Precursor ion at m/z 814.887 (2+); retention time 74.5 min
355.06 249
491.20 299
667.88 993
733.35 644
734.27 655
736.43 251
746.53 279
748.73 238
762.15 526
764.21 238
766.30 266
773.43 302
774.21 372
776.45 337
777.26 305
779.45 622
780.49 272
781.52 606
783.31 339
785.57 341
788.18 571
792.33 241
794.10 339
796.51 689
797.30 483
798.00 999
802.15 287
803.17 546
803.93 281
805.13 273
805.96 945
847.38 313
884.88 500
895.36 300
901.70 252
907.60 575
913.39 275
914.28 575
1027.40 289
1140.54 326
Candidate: FFSN(deam)GLDIGWAGTSR (about even)
Observed mass: 1627.759 Da
Ions assigned: {"491.20": "y5", "734.27": "y7", "847.38": "y8", "667.88": "y13^2", "895.36": "b8", "764.21": "b7-H2O", "805.96": "p-H2O^2"}

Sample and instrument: Protein cleavage by trypsin. Tandem mass spectra were obtained by CID. The fragment scans are low resolution (about ±0.5 m/z).